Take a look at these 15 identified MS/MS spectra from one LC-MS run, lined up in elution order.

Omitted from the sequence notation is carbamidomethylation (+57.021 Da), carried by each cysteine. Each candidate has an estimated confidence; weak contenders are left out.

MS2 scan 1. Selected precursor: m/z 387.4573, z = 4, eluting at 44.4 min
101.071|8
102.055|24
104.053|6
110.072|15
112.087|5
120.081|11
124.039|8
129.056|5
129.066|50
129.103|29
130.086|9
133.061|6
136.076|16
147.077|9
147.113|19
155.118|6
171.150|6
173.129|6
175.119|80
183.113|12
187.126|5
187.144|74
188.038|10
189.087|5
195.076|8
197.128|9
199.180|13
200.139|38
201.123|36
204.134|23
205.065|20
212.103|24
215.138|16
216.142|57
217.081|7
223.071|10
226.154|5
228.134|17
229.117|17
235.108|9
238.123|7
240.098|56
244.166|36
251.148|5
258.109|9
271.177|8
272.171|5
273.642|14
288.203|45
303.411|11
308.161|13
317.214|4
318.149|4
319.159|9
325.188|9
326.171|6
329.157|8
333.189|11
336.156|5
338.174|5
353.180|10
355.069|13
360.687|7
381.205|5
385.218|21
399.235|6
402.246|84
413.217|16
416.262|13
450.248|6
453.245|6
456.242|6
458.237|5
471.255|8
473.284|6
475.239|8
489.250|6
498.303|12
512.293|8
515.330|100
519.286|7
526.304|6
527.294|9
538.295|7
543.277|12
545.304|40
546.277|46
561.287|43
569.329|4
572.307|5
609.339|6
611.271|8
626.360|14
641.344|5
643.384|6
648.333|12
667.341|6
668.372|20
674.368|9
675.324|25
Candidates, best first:
- KGPSTVTDLEDTKR: 0.90
Explained intensity: 11%
Bonds covered: 6 of 13
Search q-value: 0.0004
Source protein: AP-2 complex subunit alpha-2 (AP2A2, O94973)
Measured neutral mass: 1545.800 Da
Order not shown by the fragments: K1-T5, T7-D8, D11-K13
What each peak is: {"y1": 175.119, "E immonium": 102.055, "y5": 648.333, "b4-NH3": 353.180, "b5": 471.255, "y4": 519.286, "b9++": 450.248, "b5-H2O": 453.245, "y8++": 489.250, "R-NH3 immonium": 112.087, "y6++": 381.205, "y4-H2O++": 251.148, "b13+++": 458.237}

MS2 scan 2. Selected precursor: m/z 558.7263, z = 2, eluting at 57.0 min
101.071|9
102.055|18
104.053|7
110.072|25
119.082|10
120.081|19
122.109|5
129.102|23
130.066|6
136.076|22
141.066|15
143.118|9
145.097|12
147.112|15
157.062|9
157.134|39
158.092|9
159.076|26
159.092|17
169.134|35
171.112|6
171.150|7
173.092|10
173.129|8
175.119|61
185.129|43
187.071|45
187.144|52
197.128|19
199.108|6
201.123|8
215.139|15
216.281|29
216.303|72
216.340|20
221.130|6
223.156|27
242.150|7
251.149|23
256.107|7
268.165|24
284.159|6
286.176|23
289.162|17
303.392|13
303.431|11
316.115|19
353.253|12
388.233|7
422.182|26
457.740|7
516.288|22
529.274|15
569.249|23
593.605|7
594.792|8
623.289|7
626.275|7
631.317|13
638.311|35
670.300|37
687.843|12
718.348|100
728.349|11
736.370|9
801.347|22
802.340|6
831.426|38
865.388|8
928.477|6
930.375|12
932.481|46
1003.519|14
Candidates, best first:
- GEEMTFSCR: 0.99
Explained intensity: 23%
Bonds covered: 6 of 8
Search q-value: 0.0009
Source protein: Neural cell adhesion molecule 2 (NCAM2, O15394)
Measured neutral mass: 1115.438 Da
Order not shown by the fragments: G1-E2, S7-C8
What each peak is: {"y1": 175.119, "b2": 187.071, "y5": 670.300, "a2": 159.076, "y3": 422.182, "y4": 569.249, "y6": 801.347, "F immonium": 120.081, "b3": 316.115, "E immonium": 102.055, "y7": 930.375, "y1-NH3": 158.092, "M immonium": 104.053}

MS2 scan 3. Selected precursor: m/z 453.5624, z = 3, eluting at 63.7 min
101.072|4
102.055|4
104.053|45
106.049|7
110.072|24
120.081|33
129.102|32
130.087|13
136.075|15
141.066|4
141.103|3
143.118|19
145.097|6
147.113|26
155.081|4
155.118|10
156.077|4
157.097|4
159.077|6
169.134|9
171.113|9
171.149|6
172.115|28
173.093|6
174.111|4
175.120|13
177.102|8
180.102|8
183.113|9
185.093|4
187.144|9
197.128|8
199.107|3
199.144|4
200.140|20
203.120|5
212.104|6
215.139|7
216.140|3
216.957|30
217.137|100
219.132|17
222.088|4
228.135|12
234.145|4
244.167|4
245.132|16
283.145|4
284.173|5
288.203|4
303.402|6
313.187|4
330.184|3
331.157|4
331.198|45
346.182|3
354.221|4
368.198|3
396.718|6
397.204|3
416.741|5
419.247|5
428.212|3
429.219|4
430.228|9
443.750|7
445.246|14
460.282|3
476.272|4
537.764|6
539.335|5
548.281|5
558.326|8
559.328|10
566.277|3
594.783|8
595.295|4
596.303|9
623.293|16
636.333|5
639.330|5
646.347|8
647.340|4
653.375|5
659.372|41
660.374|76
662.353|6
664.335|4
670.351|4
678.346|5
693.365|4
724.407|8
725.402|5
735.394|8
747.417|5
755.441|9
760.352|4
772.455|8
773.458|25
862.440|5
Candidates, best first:
- LGGGPDDAKEIMR: 0.99
Explained intensity: 16%
Bonds covered: 9 of 12
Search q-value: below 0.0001
Source protein: RAC-gamma serine/threonine-protein kinase (AKT3, Q9Y243)
Measured neutral mass: 1357.665 Da
Order not shown by the fragments: P5-D6, A8-K9, I11-M12
What each peak is: {"M immonium": 104.053, "a3": 200.140, "a2": 143.118, "y12++": 623.293, "y1": 175.120, "b3": 228.135, "b2": 171.113, "y11++": 594.783, "y9++": 537.764, "y4": 548.281, "y3": 419.247, "y6": 747.417, "y7": 862.440, "E immonium": 102.055, "y5-NH3++": 330.184, "y10++": 566.277}
Looks chimeric with: MLTINPSK [z=2] - y1 147.113, y2 234.145, b2 245.132, y3 331.198, b3 346.182, y5 558.326, y6 659.372, y7 772.455

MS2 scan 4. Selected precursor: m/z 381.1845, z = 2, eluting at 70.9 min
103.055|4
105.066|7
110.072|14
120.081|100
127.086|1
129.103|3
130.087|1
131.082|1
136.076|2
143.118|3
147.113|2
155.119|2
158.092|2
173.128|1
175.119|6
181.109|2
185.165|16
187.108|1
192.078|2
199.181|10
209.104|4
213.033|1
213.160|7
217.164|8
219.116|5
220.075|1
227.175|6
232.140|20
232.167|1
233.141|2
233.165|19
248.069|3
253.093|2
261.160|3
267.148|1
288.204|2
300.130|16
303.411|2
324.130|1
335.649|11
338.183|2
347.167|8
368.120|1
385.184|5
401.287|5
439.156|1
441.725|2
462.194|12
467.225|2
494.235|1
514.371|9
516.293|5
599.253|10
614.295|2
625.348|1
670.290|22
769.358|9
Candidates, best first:
- GLPM(ox)DGR: 0.90
Explained intensity: 10%
Bonds covered: 3 of 6
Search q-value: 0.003
Source protein: Cleavage stimulation factor subunit 2 tau variant (CSTF2T, Q9H0L4)
Measured neutral mass: 760.354 Da
Order not shown by the fragments: G1-M4
What each peak is: {"y2": 232.140, "y3": 347.167, "y1": 175.119, "a2": 143.118, "y1-NH3": 158.092}
Looks chimeric with: FLIVAHDDGR [z=3] - b2 261.160, y4 462.194, y5 599.253, y6 670.290, y7 769.358

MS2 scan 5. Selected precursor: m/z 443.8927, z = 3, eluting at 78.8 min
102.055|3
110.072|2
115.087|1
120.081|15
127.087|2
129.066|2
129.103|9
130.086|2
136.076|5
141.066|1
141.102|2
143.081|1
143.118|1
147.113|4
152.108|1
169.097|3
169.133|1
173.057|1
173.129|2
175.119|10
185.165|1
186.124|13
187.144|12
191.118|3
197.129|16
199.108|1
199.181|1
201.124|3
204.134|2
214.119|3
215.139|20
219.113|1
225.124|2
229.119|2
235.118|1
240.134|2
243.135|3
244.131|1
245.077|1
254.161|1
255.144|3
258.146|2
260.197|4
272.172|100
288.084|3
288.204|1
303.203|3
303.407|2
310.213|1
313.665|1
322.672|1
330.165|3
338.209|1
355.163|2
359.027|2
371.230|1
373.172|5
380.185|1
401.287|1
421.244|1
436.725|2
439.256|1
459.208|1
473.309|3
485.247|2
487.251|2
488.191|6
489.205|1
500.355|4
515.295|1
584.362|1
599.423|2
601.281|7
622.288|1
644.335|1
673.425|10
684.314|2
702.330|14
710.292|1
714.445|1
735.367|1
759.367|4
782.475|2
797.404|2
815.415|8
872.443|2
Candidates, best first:
- FAAAPHICSDLK: 0.90
Explained intensity: 12%
Bonds covered: 7 of 11
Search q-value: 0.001
Source protein: Pannexin-1 (PANX1, Q96RD7)
Measured neutral mass: 1328.656 Da
Order not shown by the fragments: F1-A2, C8-D10
What each peak is: {"F immonium": 120.081, "y1-H2O": 129.103, "y2": 260.197, "y1": 147.113, "a2": 191.118, "y1-NH3": 130.086, "y7": 872.443, "H immonium": 110.072, "y7++": 436.725, "y8++": 485.247, "b2": 219.113, "y5": 622.288, "y6": 735.367}

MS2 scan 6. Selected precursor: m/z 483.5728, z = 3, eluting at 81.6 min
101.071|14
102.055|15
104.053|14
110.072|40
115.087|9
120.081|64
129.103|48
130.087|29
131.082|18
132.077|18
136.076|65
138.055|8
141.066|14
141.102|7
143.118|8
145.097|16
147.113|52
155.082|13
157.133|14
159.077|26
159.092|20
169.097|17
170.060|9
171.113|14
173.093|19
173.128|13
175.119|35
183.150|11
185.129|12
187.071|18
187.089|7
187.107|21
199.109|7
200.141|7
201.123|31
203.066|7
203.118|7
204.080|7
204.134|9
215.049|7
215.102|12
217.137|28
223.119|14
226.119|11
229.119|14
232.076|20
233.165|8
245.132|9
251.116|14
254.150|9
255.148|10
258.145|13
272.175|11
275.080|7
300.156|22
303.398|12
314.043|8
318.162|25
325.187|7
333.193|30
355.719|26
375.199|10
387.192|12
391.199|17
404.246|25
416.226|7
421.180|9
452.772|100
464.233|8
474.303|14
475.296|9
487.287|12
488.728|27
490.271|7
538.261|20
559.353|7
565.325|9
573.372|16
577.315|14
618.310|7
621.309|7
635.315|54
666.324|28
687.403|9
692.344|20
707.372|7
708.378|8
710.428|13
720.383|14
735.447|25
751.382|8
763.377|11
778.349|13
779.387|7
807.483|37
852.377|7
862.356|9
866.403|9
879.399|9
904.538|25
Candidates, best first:
- SDLAVEAGAPYAER: 0.90
Explained intensity: 15%
Bonds covered: 7 of 13
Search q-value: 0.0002
Source protein: Immunoglobulin superfamily member 8 (IGSF8, Q969P0)
Measured neutral mass: 1447.697 Da
Order not shown by the fragments: S1-D2, L3-A4, V5-A7, G8-A9, A12-E13
What each peak is: {"Y immonium": 136.076, "y5": 635.315, "y1": 175.119, "y5++": 318.162, "y4": 538.261, "E immonium": 102.055, "b4": 387.192, "y7": 763.377, "y3": 375.199, "b2": 203.066}
Looks chimeric with: ADLATAPPHVTVVR [z=3] - b2 187.071, b3 300.156, y4 474.303, y5 573.372, y6 710.428, y7 807.483, y8 904.538

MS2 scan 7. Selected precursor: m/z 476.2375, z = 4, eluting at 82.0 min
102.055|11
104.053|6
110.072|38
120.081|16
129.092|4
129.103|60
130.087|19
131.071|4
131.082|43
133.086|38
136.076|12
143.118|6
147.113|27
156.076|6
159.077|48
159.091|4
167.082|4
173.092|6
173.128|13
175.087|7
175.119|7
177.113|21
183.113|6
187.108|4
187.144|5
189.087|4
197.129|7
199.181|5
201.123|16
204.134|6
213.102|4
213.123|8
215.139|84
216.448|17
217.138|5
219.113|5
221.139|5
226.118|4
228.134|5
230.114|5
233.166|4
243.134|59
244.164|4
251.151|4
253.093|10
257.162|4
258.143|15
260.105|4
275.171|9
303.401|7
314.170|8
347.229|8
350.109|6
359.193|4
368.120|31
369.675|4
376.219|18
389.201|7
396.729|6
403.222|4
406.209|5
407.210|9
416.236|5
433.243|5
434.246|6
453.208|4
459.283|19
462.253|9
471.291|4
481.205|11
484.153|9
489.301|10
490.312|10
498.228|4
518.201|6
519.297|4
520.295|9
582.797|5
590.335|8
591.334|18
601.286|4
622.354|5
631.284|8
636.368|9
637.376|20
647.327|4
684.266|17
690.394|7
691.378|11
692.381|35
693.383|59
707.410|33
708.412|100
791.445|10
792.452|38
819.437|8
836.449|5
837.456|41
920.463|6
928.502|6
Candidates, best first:
- HDDLKEMLDTNKDSLK: 0.90
Explained intensity: 19%
Bonds covered: 10 of 15
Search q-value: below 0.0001
Source protein: AP-3 complex subunit beta-2 (AP3B2, Q13367)
Measured neutral mass: 1900.921 Da
Order not shown by the fragments: H1-D2, M7-L8, T10-K12, S14-L15
What each peak is: {"y1-H2O": 129.103, "H immonium": 110.072, "b3": 368.120, "y1": 147.113, "y1-NH3": 130.087, "E immonium": 102.055, "b4": 481.205, "b2": 253.093, "y4": 462.253, "y3": 347.229, "b3-H2O": 350.109, "y8": 920.463, "M immonium": 104.053, "y10++": 582.797, "y11++": 647.327, "b6++": 369.675, "y7++": 403.222, "a4": 453.208}
Looks chimeric with: LEAFLTQK [z=2] - b2 243.134, y2 275.171, b3 314.170, y3 376.219, y4 489.301, y5 636.368, y6 707.410, y7 836.449

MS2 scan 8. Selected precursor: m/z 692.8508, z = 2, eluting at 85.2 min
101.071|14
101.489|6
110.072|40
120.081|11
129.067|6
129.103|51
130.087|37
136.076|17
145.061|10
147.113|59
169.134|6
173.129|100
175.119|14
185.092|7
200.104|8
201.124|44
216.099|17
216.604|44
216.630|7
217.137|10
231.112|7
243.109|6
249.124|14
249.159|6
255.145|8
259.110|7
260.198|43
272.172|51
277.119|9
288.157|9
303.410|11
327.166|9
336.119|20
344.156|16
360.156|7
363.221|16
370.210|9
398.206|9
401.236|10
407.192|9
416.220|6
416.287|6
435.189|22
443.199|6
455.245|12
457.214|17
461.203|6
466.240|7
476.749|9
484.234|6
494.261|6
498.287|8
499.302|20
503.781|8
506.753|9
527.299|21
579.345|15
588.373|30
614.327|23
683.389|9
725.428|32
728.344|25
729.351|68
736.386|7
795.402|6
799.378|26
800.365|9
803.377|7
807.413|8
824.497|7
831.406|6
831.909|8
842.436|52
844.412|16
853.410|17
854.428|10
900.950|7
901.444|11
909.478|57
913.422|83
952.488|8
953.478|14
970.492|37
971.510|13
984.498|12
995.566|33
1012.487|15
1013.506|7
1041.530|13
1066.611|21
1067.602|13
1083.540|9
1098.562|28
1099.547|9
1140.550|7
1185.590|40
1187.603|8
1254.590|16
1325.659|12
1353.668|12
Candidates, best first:
- AQSGDKPSEGRPR: 0.90
Explained intensity: 16%
Bonds covered: 6 of 12
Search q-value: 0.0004
Source protein: DNA-directed RNA polymerases I, II, and III subunit RPABC1 (POLR2E, P19388)
Measured neutral mass: 1383.687 Da
Order not shown by the fragments: A1-Q2, D5-S8, E9-R11
What each peak is: {"y8-NH3": 909.478, "y2": 272.172, "y11": 1185.590, "y10": 1098.562, "y5": 614.327, "b4": 344.156, "Q immonium": 101.071, "y1": 175.119, "y9": 1041.530, "y8-NH3++": 455.245, "b2": 200.104, "y2-NH3": 255.145}
Looks chimeric with: IMRPDDANVAGNVHGGTILK [z=3] - y1 147.113, y2 260.198, b4 498.287, y6 588.373, y7 725.428, b7 799.378, y8 824.497, b8 913.422, y10 995.566, b9 1012.487, b11 1140.550, b12 1254.590

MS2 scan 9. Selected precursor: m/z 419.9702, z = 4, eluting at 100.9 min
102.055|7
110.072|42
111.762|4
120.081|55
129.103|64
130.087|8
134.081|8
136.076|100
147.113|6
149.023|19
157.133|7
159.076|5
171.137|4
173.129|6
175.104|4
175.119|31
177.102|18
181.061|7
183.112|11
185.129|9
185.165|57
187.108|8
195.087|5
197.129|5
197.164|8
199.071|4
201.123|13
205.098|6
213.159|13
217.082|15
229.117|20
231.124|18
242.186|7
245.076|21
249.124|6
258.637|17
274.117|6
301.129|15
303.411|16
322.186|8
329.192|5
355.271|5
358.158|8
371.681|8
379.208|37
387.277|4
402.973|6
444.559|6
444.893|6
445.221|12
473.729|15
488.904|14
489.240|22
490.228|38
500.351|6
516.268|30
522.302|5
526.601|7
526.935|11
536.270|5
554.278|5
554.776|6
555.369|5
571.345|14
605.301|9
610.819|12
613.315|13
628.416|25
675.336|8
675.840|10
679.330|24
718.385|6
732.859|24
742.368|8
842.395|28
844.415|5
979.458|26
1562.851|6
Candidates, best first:
- VLDELKHYYHGFR: 0.99
Explained intensity: 65%
Bonds covered: 12 of 12
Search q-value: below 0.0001
Source protein: Mitochondrial proton/calcium exchanger protein (LETM1, O95202)
Measured neutral mass: 1675.852 Da
Order not shown by the fragments: none
What each peak is: {"Y immonium": 136.076, "a2": 185.165, "F immonium": 120.081, "H immonium": 110.072, "y7++": 490.228, "y3": 379.208, "y1": 175.119, "y4": 516.268, "y6": 842.395, "y7": 979.458, "y11++": 732.859, "y5": 679.330, "y11+++ 13C": 489.240, "int. DE": 245.076, "int. LD": 229.117, "int. GF-CO": 177.102, "y4++": 258.637, "int. DE-CO": 217.082, "int. HY": 301.129, "y11+++": 488.904, "int. LD-CO": 201.123, "b2": 213.159, "y9++": 610.819, "y12+++ 13C": 526.935, "y10++ 13C": 675.840, "y2": 322.186, "y10++": 675.336, "int. LDE": 358.158, "E immonium": 102.055, "y12+++": 526.601, "int. LK": 242.186, "int. GF": 205.098, "y8++ 13C": 554.776, "int. HG": 195.087, "y8++": 554.278}

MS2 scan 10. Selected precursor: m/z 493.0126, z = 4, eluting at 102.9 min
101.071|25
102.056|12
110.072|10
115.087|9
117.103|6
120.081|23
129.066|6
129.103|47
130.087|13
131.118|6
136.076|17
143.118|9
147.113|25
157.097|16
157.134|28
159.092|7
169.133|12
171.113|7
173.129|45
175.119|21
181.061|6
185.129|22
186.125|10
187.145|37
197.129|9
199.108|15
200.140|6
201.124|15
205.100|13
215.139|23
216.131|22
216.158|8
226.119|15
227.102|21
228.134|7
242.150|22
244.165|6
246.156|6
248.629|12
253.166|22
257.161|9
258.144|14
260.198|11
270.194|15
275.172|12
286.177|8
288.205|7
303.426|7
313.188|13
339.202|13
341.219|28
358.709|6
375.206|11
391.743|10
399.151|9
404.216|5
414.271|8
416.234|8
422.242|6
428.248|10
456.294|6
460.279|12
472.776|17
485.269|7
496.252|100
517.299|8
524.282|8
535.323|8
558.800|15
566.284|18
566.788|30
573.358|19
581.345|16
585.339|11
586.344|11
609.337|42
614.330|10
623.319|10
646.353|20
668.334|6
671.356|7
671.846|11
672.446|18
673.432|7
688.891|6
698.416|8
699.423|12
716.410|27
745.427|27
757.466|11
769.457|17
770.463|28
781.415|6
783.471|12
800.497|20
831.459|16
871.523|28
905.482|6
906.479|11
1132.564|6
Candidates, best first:
- EDLRLPEGDLGKEIEQK: 0.99
Explained intensity: 28%
Bonds covered: 9 of 16
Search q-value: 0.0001
Measured neutral mass: 1968.021 Da
Order not shown by the fragments: E1-L5, G8-D9, G11-E13
What each peak is: {"b4-H2O": 496.252, "y1-H2O": 129.103, "b5-H2O": 609.337, "Q immonium": 101.071, "y1": 147.113, "y8++": 472.776, "y7": 831.459, "y10++": 558.800, "y2-NH3": 258.144, "y1-NH3": 130.087, "a1": 102.056, "b4-H2O++": 248.629, "y2": 275.172, "y12++": 671.846, "y11++": 623.319, "int. LGKE": 428.248, "y2-H2O": 257.161, "int. PEGD": 399.151, "y7++": 416.234, "y4": 517.299, "y3": 404.216}
Looks chimeric with: TLAIELAPR [z=2] - y1 175.119, b2 215.139, b3 286.177, y4 456.294, y5 585.339, y6 698.416, y7 769.457

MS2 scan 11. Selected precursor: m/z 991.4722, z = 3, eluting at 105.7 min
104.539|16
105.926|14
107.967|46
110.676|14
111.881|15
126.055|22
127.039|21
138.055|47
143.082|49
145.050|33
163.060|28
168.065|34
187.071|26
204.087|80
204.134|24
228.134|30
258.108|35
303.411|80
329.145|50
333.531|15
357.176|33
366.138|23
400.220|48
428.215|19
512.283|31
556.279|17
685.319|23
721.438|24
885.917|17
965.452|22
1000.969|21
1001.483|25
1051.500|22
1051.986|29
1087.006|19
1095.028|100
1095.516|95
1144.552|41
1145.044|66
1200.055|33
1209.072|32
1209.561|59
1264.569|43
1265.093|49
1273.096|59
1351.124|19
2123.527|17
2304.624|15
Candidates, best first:
- AAEGVQEVSTACTWNGRPCSLSVHIDK: 0.90
Explained intensity: 45%
Bonds covered: 11 of 26
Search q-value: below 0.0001
Source protein: Alpha-1-syntrophin (SNTA1, Q13424)
Measured neutral mass: 2971.395 Da
Order not shown by the fragments: C12-V23, H24-K27
What each peak is: {"y19++": 1095.028, "y20++ 13C": 1145.044, "y22++": 1273.096, "b4": 329.145, "b2": 143.082, "a5": 400.220, "y22-NH3++": 1264.569, "y20++": 1144.552, "int. AEG": 258.108, "y21-H2O++": 1200.055, "int. VQE": 357.176, "y21++": 1209.072, "y4": 512.283, "b7": 685.319, "y18++": 1051.500, "y16++": 965.452, "y17++": 1000.969, "y24++": 1351.124, "b5": 428.215, "b6": 556.279}

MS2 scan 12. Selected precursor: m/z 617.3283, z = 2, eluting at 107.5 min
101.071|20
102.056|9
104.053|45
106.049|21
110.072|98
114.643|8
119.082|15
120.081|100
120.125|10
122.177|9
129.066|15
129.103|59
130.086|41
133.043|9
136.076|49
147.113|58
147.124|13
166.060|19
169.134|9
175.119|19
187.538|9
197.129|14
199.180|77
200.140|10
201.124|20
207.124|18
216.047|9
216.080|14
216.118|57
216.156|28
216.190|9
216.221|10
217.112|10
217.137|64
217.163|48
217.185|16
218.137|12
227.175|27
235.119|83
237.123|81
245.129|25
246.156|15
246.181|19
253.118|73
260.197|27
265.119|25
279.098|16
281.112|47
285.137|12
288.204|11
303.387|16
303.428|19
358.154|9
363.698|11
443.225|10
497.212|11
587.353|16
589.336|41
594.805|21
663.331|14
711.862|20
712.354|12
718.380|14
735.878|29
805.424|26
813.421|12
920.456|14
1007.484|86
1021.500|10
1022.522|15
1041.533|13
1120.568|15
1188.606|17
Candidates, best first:
- LLSDSMLVEAR: 0.99
Explained intensity: 18%
Bonds covered: 7 of 10
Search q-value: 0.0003
Source protein: Histone deacetylase 11 (HDAC11, Q96DB2)
Measured neutral mass: 1232.642 Da
Order not shown by the fragments: S5-M6, L7-E9
What each peak is: {"y9": 1007.484, "a2": 199.180, "M immonium": 104.053, "b2": 227.175, "y7": 805.424, "y1": 175.119, "y5": 587.353, "y2": 246.156, "y10": 1120.568, "y8": 920.456, "b10-H2O": 1041.533, "E immonium": 102.056}

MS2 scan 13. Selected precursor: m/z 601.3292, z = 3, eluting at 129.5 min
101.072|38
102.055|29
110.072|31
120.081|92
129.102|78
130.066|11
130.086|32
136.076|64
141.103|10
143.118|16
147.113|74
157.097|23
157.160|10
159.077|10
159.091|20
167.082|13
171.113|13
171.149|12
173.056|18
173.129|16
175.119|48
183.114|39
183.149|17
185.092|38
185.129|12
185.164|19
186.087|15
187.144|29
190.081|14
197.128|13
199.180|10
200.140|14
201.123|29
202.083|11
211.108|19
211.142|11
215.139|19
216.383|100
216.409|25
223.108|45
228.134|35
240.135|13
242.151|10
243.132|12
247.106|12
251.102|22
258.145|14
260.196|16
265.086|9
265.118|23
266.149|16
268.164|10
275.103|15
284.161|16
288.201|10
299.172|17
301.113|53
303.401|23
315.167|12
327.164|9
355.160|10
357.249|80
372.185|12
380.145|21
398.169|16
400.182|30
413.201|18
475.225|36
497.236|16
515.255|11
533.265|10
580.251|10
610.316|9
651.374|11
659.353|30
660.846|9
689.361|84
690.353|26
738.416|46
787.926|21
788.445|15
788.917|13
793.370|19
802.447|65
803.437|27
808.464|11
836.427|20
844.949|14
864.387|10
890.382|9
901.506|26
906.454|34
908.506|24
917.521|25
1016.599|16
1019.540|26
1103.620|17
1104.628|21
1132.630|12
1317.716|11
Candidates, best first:
- LNSGLGQLILKEEMEK: 0.99
Explained intensity: 24%
Bonds covered: 10 of 15
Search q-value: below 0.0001
Source protein: Actin-binding LIM protein 1 (ABLIM1, O14639)
Measured neutral mass: 1800.966 Da
Order not shown by the fragments: G6-Q7, K11-E15
What each peak is: {"y1-H2O": 129.102, "y1": 147.113, "Q immonium": 101.072, "b2": 228.134, "y7": 906.454, "y1-NH3": 130.086, "y11++": 659.353, "E immonium": 102.055, "y8": 1019.540, "y14++": 787.926, "y15-NH3++": 836.427, "b2-NH3": 211.108, "y6": 793.370, "y2-H2O": 258.145, "y15++": 844.949, "a2": 200.140, "y9": 1132.630, "b3": 315.167, "b4": 372.185, "y2-NH3++": 130.066, "y11": 1317.716, "b4-NH3": 355.160}

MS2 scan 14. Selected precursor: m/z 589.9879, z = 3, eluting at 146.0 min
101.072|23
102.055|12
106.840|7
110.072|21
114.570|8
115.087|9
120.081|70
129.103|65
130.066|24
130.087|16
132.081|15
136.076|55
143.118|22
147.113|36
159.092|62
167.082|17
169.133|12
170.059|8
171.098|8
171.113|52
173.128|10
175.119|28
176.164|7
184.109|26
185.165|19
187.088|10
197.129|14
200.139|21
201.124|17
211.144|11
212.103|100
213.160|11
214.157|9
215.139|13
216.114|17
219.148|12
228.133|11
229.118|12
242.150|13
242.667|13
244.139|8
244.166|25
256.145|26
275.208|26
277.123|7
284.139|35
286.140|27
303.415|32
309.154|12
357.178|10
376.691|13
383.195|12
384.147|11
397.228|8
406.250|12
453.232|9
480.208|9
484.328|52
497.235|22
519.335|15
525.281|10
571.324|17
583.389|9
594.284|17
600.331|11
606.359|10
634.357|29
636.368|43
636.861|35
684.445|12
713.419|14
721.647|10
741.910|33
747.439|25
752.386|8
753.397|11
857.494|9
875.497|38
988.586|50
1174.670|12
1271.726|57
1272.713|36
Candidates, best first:
- IGDPNPWLQIDLMKK: 0.99
Explained intensity: 42%
Bonds covered: 13 of 14
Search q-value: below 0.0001
Source protein: Contactin-associated protein 1 (CNTNAP1, P78357)
Measured neutral mass: 1766.942 Da
Order not shown by the fragments: I1-G2
What each peak is: {"y1-H2O": 129.103, "W immonium": 159.092, "y10": 1271.726, "b2": 171.113, "y8": 988.586, "y10++": 636.368, "y7": 875.497, "y1": 147.113, "y12++": 741.910, "y5": 634.357, "b3": 286.140, "y2": 275.208, "y6": 747.439, "Q immonium": 101.072, "b5": 497.235, "a2": 143.118, "b6": 594.284, "y1-NH3": 130.087, "y4": 519.335, "y3": 406.250, "b4": 383.195, "int. PNP": 309.154, "y9": 1174.670, "int. PWLQID": 753.397, "int. PWLQ": 525.281, "int. QID": 357.178, "b5-NH3": 480.208, "y7-H2O": 857.494}

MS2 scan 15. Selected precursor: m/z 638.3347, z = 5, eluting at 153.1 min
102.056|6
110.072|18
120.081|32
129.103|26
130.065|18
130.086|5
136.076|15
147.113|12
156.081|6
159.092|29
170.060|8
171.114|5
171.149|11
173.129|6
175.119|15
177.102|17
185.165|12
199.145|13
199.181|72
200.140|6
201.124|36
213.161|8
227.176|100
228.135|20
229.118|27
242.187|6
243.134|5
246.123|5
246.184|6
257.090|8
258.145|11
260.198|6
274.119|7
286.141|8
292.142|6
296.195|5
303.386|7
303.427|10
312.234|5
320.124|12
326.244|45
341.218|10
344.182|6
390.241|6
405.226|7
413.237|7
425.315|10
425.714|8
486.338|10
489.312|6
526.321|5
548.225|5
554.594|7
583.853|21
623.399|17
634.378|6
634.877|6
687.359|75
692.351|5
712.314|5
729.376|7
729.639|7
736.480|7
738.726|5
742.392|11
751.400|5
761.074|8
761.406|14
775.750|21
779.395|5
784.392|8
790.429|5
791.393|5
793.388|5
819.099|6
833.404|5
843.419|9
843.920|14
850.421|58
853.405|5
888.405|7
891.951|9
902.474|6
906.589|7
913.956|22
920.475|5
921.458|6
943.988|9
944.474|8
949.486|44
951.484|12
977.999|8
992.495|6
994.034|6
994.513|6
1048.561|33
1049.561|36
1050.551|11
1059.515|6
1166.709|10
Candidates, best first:
- WSPGHLLSPGHQEHDIETPYGLLHVVIR: 0.90
Explained intensity: 13%
Bonds covered: 8 of 27
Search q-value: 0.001
Source protein: Isoform 7 of Protein NDRG4 (NDRG4, Q9ULP0-7)
Measured neutral mass: 3186.637 Da
Order not shown by the fragments: W1-S2, P3-E17, P19-Y20, G21-L22, V25-I27
What each peak is: {"W immonium": 159.092, "y10++": 583.853, "H immonium": 110.072, "y5": 623.399, "Y immonium": 136.076, "y1": 175.119, "y4": 486.338, "y10": 1166.709, "y8": 906.589, "b2": 274.119, "y6": 736.480, "E immonium": 102.056, "y11++ 13C": 634.877, "y11++": 634.378, "a2": 246.123}
Looks chimeric with: LLVVYPWTQR [z=2] - b2 227.176, b3 326.244, b4 425.315, y5 687.359, y6 850.421, y7 949.486, y8 1048.561

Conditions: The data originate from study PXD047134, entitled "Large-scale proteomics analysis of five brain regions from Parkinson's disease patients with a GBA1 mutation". The material is from Homo sapiens. Non-targeted proteomics of post-mortem brain tissue from Parkinson's disease patients with a GBA1 mutation, idiopathic Parkinson's disease patients and matched controls. The study asks how protein levels and pathways differ between these groups across five brain regions. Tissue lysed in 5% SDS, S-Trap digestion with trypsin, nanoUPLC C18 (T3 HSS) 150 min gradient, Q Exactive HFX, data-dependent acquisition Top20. Recorded for this sample: material: brain tissue; clinical group: idiopathic Parkinson's disease. Protein cleavage by trypsin. Fragmentation used: HCD.